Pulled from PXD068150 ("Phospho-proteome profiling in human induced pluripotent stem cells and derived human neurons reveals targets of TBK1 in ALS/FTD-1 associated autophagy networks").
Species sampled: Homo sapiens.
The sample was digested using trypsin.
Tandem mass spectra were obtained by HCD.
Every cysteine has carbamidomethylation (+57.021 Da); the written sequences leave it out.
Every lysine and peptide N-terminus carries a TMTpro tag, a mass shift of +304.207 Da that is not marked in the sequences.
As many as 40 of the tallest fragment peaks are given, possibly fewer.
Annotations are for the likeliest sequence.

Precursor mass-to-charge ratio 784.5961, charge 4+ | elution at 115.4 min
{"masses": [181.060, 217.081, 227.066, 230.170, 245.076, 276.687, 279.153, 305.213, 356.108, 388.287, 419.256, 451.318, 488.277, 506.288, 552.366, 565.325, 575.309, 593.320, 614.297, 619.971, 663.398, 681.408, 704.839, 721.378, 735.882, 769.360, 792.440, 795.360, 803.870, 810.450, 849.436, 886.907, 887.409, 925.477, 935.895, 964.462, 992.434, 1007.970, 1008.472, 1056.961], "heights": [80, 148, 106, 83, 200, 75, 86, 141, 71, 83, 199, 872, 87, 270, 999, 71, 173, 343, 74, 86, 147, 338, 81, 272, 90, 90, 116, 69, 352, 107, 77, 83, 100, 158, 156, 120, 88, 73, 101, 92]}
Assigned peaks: 451.318: y1 +K, 552.366: y2 +T, 276.687: y2(2+), 681.408: y3 +E, 810.450: y4 +E, 925.477: y5 +D, 419.256: b1 +N, 506.288: b2 +S, 593.320: b3 +S, 721.378: b4 +Q, 849.436: b5 +Q, 964.462: b6 +D, 704.839: b10(2+), 769.360: b11(2+) +E, 663.398: y3-18, 792.440: y4-18, 488.277: b2-18, 575.309: b3-18, 803.870: b12-98(2+), 935.895: b14-98(2+), 992.434: b15-98(2+), 1056.961: b16-98(2+), 565.325: a3, 217.081: internal ED-28, 227.066: internal ED-18, 245.076: internal ED, 305.213: tag ion
Interpretation: NSSQQDNSSRES[Phospho]PS[Phospho]LEDEETK
Posterior probability: 0.95
Modified residues: phosphorylation on S12 and phosphorylation on S14 | Formula: C107[13C]14H199N31[15N]4O57P2 | Calculated mass: 3134.3575 Da | Share of listed intensity explained: 84% | Organism: Homo sapiens | Precursor neutral mass: 3134.355 Da | Order not shown by the fragments: N7-R10, S12-E16